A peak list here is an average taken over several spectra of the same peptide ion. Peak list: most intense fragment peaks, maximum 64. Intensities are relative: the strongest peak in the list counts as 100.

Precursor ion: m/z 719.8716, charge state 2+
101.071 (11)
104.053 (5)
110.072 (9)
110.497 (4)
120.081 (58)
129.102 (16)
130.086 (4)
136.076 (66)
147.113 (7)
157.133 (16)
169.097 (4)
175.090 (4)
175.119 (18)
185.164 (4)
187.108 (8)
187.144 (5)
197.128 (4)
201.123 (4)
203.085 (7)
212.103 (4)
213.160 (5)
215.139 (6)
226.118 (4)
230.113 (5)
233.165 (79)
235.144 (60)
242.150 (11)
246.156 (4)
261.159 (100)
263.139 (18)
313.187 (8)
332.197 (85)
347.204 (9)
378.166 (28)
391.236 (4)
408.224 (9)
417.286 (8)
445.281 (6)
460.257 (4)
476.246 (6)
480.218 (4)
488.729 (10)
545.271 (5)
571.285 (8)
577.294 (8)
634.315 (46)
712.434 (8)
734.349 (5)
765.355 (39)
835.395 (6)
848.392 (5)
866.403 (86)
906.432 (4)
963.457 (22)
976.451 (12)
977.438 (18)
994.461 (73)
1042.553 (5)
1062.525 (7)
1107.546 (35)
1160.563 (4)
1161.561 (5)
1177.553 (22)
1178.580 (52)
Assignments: y1 +R 175.119, y2 +A 246.156, y3 +T 347.204, y4 +E 476.246, y5 +T 577.294, y6 +G 634.315, y7 +M 765.355, y8 +T 866.403, y9 +Q 994.461, y10 +L 1107.546, y11 +A 1178.580, b2 +FL 261.159, b3 +A 332.197, b4 +L 445.281, y8-H2O 848.392, y9-H2O 976.451, y9-NH3 977.438, y9-H2O^2 488.729, y10-H2O^2 545.271, y11-H2O 1160.563, y11-NH3 1161.561, a2 233.165, a4 417.286, QT-H2O internal 212.103, QT internal 230.113, LQ internal 242.150, ALQ internal 313.187, imm. Q 101.071, imm. M 104.053, imm. F 120.081
Sequences that fit:
- FLALQTMGTETAR | 0.99
Chemical formula: C62H103N17O20S
Monoisotopic mass: 1437.7286 Da
From protein: Pimeloyl-[acyl-carrier protein] methyl ester esterase (bioH, P13001)
Residues: 143-155
Species: Escherichia coli
Stretches of unproven order: F1-L2

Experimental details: This sample is of Escherichia coli origin. Fragmentation by HCD.